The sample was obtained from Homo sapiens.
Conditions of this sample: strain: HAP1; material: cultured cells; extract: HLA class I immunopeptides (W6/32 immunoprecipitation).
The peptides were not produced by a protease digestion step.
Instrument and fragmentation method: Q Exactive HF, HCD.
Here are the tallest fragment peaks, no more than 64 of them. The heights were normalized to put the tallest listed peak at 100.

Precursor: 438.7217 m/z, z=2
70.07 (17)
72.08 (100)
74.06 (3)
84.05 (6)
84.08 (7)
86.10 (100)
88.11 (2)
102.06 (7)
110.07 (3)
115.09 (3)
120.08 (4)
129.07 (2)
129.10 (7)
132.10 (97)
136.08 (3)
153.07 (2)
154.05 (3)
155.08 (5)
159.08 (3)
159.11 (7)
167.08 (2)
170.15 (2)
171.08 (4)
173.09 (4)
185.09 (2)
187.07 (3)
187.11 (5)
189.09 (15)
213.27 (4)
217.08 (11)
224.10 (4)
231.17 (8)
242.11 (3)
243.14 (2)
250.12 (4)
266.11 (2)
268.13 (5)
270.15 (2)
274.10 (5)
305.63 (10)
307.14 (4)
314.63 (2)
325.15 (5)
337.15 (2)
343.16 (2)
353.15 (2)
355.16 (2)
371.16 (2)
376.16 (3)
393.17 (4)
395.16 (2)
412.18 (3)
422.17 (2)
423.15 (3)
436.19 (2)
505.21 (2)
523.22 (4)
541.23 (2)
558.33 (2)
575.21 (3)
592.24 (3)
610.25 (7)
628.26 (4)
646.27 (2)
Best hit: SEGPSTSVL (0.95)
Precursor error: +5.9 ppm; Bonds covered: 5 of 8; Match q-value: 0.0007; Stretches of unproven order: S1-E2, S5-S7
Fragment matches:
72.08,immonium V
86.10,immonium L/I
132.10,y(1)
70.07,immonium P
189.09,a(2)
217.08,b(2)
231.17,y(2)
102.06,immonium E
159.11,int SV-CO
84.05,immonium E-H2O
155.08,int GP
274.10,b(3)
187.11,int SV
224.10,int GPS-H2O
628.26,b(7)-H2O
187.07,int EG
242.11,int GPS
74.06,immonium T
159.08,int EG-CO
167.08,int PS-H2O
185.09,int PS
353.15,b(4)-H2O
371.16,b(4)
343.16,a(4)
541.23,b(6)-H2O
646.27,b(7)